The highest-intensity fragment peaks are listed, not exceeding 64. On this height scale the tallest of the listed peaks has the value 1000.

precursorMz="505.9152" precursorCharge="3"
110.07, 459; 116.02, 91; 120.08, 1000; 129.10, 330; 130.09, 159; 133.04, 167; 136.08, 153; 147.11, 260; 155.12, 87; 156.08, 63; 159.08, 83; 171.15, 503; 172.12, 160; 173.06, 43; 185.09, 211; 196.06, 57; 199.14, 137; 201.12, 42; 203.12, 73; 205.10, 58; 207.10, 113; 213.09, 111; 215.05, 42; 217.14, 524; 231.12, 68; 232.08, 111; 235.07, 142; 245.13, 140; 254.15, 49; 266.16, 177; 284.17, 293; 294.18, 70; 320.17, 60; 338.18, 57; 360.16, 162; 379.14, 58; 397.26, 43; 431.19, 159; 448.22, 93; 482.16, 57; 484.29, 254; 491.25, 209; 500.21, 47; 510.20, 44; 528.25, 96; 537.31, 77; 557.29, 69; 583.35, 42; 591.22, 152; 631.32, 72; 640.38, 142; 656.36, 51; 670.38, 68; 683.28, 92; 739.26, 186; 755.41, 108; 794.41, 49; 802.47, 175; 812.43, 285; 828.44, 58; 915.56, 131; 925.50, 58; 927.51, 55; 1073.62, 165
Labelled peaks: 147.11 is y1, 284.17 is y2, 397.26 is y3, 484.29 is y4, 583.35 is y5, 640.38 is y6, 755.41 is y7, 812.43 is y8, 925.50 is y9, 213.09 is b2, 360.16 is b3, 431.19 is b4, 591.22 is b5, 129.10 is y1-H2O, 130.09 is y1-NH3, 266.16 is y2-H2O, 794.41 is y8-H2O, 185.09 is a2, 173.06 is GN(+0.98) internal, 201.12 is SL internal, 232.08 is AC(+57.02) internal, 245.13 is PF internal, 338.18 is SLH internal, 379.14 is FAC(+57.02) internal, 110.07 is H immonium, 120.08 is F immonium, 133.04 is C(cam) immonium
Matches:
1. DPFAC(+57.02)IGN(+0.98)GVSLHK, probability 99%
Elemental formula: C66H102N18O21S
Theoretical neutral mass: 1514.7188 Da
Precursor mass error: +3.3 ppm
Intensity explained: 54%
Protein: Arginine deiminase (arcA, S6A2A1)
Stretches of unproven order: D1-P2

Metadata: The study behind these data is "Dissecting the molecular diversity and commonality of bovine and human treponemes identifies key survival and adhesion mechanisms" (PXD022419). Experimental condition: organism: Treponema pedis; material: cell pellet. Proteolytic enzyme: trypsin. The measurements were made on Q Exactive.